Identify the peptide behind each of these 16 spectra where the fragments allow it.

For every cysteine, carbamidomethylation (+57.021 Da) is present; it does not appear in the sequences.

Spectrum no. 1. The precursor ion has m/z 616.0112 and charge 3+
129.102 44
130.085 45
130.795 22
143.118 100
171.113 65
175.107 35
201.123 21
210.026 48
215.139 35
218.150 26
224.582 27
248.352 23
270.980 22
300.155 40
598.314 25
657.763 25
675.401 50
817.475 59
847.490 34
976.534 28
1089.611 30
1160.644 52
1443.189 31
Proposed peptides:
1) TTLLEQALETAVTEKAK [0.85]
Peak identities: 129.102 [y1-18], 130.085 [y1-17], 175.107 [a2], 201.123 [y2-17], 218.150 [y2], 675.401 [y6], 847.490 [y8], 976.534 [y9], 1089.611 [y10], 1160.644 [y11]

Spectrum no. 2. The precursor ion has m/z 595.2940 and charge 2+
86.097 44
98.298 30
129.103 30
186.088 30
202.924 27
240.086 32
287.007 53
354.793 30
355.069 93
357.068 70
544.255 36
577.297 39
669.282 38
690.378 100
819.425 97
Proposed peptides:
1) ANNAEISESVR [0.90]
Peak identities: 86.097 [imm(L/I)], 186.088 [b2], 577.297 [y5], 690.378 [y6], 819.425 [y7]

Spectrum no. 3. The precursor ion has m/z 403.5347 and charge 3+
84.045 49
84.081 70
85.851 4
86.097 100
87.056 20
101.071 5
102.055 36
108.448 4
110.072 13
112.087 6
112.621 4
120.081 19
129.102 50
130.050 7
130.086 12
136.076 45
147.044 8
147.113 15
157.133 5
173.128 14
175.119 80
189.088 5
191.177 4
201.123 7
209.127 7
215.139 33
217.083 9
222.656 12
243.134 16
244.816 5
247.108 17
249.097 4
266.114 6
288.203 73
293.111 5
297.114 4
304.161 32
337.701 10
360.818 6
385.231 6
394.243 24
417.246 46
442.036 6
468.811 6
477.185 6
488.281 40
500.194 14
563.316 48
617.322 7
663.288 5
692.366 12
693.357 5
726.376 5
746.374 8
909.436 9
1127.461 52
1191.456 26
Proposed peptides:
1) NGKYEEALER [0.99]
Peak identities: 84.045 [imm(E-18)], 84.081 [imm(K-17)], 86.097 [imm(L/I)], 87.056 [a1], 102.055 [imm(E)], 112.087 [imm(R-17)], 136.076 [imm(Y)], 175.119 [y1], 209.127 [y3^2+], 304.161 [y2], 417.246 [y3], 488.281 [y4], 617.322 [y5], 746.374 [y6], 909.436 [y7]

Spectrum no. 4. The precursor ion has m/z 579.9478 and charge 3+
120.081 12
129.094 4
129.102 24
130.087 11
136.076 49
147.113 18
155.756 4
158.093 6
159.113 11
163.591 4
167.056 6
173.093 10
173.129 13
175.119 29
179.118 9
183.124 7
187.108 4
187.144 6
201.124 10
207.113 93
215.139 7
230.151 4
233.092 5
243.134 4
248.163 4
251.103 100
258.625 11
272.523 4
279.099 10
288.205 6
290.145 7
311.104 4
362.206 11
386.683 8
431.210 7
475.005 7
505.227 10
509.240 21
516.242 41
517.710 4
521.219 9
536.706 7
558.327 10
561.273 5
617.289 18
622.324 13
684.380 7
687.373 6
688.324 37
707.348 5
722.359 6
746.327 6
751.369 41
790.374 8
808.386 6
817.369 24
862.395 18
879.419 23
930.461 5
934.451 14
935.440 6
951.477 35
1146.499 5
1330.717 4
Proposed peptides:
1) EATKNYTIEATPEDR [0.99]
Peak identities: 136.076 [imm(Y)], 158.093 [y1-17], 173.093 [a2], 175.119 [y1], 258.625 [y4^2+], 290.145 [y2], 516.242 [y4], 561.273 [b10^2+], 617.289 [y5], 688.324 [y6], 790.374 [b7-18], 808.386 [b7], 817.369 [y7], 930.461 [y8]

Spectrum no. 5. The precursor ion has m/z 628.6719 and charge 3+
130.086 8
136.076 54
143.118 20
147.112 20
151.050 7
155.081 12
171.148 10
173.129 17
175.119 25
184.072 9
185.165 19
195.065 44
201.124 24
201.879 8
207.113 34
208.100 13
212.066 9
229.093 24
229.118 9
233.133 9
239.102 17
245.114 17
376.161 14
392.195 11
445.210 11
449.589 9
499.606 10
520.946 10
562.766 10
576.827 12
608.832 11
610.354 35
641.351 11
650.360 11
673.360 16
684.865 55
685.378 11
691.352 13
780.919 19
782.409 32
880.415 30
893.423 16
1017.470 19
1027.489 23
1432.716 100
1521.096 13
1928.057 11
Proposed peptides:
1) [Gln->pyro-Glu]-QVIKSEGGEM[Oxidation]RVVLSPR [0.90]
Peak identities: 175.119 [y1], 520.946 [y14^3+], 608.832 [y11^2+], 641.351 [y12-64^2+], 650.360 [b6-18], 673.360 [y12^2+], 780.919 [y14^2+], 782.409 [b8], 1432.716 [y13]

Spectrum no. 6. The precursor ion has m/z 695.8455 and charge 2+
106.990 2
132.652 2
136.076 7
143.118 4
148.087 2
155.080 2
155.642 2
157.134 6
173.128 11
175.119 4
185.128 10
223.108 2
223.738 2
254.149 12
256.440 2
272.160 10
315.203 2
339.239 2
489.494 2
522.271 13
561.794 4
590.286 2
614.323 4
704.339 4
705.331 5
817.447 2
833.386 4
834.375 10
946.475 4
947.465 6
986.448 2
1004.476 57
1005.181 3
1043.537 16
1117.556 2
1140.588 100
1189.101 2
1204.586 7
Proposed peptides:
1) YSPPETEEIAVR [0.99]
Peak identities: 136.076 [imm(Y)], 157.134 [internal IA-28], 175.119 [y1], 185.128 [internal IA], 223.108 [a2], 522.271 [y9^2+], 561.794 [y10-18^2+], 817.447 [y7], 946.475 [y8], 1043.537 [y9], 1140.588 [y10]

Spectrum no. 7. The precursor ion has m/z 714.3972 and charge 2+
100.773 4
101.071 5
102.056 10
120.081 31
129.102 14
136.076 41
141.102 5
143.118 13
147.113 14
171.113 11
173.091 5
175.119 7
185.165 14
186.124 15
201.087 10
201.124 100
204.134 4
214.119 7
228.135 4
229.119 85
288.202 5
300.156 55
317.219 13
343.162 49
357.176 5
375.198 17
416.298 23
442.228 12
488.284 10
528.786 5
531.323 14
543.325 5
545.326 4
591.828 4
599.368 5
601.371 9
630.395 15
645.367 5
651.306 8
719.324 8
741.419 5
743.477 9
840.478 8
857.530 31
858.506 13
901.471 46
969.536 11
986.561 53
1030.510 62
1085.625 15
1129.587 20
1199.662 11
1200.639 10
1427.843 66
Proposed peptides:
1) DINVENLVDLRK [0.99]
Peak identities: 102.056 [imm(E)], 129.102 [y1-18], 147.113 [y1], 186.124 [internal NV-28], 201.124 [a2], 214.119 [internal NV], 228.135 [internal IN], 229.119 [b2], 343.162 [b3], 357.176 [internal ENL], 416.298 [y3], 442.228 [b4], 531.323 [y4], 543.325 [y9^2+], 591.828 [y10-17^2+], 630.395 [y5], 743.477 [y6], 857.530 [y7], 969.536 [y8-17], 986.561 [y8], 1085.625 [y9], 1199.662 [y10]

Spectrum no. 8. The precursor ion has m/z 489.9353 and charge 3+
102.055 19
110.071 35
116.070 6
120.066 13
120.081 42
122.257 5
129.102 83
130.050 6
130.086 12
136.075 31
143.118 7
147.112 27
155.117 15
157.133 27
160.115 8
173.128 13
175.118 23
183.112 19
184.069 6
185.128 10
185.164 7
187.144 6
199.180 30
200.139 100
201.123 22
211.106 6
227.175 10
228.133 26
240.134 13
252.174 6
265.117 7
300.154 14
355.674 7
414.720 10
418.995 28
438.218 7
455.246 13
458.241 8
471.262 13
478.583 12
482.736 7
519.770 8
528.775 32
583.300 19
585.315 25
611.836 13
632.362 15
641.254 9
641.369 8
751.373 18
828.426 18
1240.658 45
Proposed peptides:
1) NLAIDISSHKNQK [0.99]
Peak identities: 110.071 [imm(H)], 129.102 [y1-18], 130.086 [y1-17], 147.112 [y1], 200.139 [a2], 211.106 [b2-17], 228.133 [b2], 300.154 [internal AID], 414.720 [y7^2+], 471.262 [y8^2+], 519.770 [y9-18^2+], 528.775 [y9^2+], 585.315 [y10^2+], 611.836 [y11-18^2+], 828.426 [y7], 1240.658 [y11]

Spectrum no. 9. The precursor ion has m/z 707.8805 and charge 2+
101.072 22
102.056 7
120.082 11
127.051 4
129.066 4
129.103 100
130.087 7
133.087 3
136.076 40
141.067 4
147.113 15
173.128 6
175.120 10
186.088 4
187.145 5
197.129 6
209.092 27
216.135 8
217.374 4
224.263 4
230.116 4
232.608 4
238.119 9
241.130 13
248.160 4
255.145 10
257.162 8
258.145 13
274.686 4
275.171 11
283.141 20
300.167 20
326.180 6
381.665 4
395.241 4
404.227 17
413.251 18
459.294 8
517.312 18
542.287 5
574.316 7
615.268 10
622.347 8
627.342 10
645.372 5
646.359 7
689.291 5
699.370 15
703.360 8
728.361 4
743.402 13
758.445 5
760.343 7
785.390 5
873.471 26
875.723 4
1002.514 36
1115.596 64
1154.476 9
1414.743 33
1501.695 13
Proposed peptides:
1) QKVGEEEKSGPVK [0.65]
2) QKGVEEEKSGPVK [0.25]
The order of two neighbouring residues is in doubt.
Peak identities for the first candidate: 101.072 [a1], 102.056 [imm(E)], 129.103 [y1-18], 130.087 [y1-17], 147.113 [y1], 257.162 [b2], 395.241 [b4-18], 413.251 [b4], 699.370 [p-17^2+], 873.471 [y8], 1002.514 [y9]

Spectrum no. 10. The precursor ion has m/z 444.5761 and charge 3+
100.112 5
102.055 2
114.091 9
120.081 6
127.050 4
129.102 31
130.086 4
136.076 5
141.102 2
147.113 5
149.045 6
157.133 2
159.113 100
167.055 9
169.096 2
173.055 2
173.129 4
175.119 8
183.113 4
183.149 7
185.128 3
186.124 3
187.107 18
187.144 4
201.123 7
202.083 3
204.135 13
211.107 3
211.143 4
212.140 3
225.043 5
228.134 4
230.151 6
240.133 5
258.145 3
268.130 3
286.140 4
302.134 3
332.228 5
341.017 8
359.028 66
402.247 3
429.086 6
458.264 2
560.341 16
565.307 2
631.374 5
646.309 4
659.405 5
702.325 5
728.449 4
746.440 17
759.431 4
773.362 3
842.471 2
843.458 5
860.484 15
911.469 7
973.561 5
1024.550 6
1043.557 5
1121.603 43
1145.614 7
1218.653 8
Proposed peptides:
1) SVGDLNSVDLKGK [0.99]
Peak identities: 129.102 [y1-18], 130.086 [y1-17], 147.113 [y1], 159.113 [a2], 169.096 [b2-18], 186.124 [y2-18], 187.107 [b2], 204.135 [y2], 286.140 [internal GDL], 302.134 [internal SVD], 332.228 [y3], 560.341 [y5], 659.405 [y6], 746.440 [y7], 842.471 [y8-18], 843.458 [y8-17], 860.484 [y8], 973.561 [y9], 1145.614 [y11]

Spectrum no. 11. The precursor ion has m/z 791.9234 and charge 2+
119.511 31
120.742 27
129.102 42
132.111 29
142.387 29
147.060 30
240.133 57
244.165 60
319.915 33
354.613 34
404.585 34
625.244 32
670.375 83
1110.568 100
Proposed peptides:
1) KLLAEDGWKGFYR [0.60]
Peak identities: 670.375 [b6]

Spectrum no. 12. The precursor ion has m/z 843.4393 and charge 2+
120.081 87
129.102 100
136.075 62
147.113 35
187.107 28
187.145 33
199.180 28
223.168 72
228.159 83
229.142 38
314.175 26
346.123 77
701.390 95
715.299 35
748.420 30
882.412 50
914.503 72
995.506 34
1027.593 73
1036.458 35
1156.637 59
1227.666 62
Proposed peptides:
1) TEDLAELNVGLLGGER [0.90]
Peak identities: 346.123 [b3], 701.390 [y7], 914.503 [y9], 1027.593 [y10], 1156.637 [y11], 1227.666 [y12]

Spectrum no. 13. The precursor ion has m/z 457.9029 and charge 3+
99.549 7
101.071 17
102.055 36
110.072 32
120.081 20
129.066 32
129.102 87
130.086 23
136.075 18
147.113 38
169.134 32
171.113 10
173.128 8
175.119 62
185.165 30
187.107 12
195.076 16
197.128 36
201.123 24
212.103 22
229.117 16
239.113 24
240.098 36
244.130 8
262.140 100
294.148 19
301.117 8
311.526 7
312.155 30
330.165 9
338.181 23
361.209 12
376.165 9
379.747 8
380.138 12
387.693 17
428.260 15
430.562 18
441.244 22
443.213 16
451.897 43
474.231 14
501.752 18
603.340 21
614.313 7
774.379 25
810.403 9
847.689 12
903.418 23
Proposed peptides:
1) QQIVETEHLM[Oxidation]K [0.99]
Peak identities: 101.071 [a1], 102.055 [imm(E)], 110.072 [imm(H)], 129.102 [y1-18], 130.086 [y1-17], 147.113 [y1], 239.113 [b2-18], 240.098 [b2-17], 294.148 [y2], 312.155 [internal VET-18], 330.165 [internal VET], 387.693 [y6^2+], 443.213 [y7-18^2+], 451.897 [p-18^3+], 474.231 [b8-18^2+], 501.752 [y8^2+], 774.379 [y6], 810.403 [b7-18], 903.418 [y7]

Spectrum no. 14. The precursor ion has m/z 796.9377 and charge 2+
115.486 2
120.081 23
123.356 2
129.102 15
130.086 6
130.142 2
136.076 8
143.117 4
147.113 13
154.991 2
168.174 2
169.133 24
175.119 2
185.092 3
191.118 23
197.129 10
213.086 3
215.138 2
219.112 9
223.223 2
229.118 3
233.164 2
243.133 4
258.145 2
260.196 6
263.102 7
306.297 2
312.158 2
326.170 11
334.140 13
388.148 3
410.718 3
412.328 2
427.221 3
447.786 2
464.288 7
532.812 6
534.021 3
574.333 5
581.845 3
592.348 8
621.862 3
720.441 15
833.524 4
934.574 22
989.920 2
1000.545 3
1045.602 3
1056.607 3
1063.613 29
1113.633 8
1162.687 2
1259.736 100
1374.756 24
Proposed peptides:
1) AFDPVETIKQGFIK [0.99]
Peak identities: 120.081 [imm(F)], 129.102 [y1-18], 130.086 [y1-17], 147.113 [y1], 169.133 [internal PV-28], 185.092 [internal DP-28], 191.118 [a2], 197.129 [internal PV], 213.086 [internal DP], 215.138 [internal TI], 219.112 [b2], 229.118 [internal VE], 260.196 [y2], 263.102 [internal FD], 312.158 [internal DPV], 326.170 [internal PVE], 334.140 [b3], 427.221 [internal PVET], 464.288 [y4], 581.845 [y10^2+], 592.348 [y5], 621.862 [y11-17^2+], 720.441 [y6], 833.524 [y7], 934.574 [y8], 1045.602 [y9-18], 1063.613 [y9], 1162.687 [y10], 1259.736 [y11], 1374.756 [y12]

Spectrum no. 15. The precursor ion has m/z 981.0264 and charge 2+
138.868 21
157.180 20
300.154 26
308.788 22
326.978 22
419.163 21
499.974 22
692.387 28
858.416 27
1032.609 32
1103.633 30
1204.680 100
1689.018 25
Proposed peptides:
1) VAEAEEKTAGGLLLTETTK [0.90]
Peak identities: 300.154 [b3], 692.387 [y6], 858.416 [b8], 1032.609 [y10], 1103.633 [y11], 1204.680 [y12]

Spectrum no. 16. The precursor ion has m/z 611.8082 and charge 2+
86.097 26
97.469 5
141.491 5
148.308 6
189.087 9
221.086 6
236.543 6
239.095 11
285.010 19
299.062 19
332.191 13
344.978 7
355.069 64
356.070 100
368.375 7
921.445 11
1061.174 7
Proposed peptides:
1) STLSNQM[Oxidation]IGQK [0.90]
Peak identities: 86.097 [imm(L/I)], 189.087 [b2], 332.191 [y3], 921.445 [y8]

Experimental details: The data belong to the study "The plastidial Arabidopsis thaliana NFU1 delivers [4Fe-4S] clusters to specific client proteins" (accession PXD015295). Sample species: Arabidopsis thaliana. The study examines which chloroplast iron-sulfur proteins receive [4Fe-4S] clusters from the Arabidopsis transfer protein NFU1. Digestion protease: trypsin. Spectra were acquired on Q Exactive. Processing: isotope clusters collapsed and converted to charge 1; other peaks left as measured.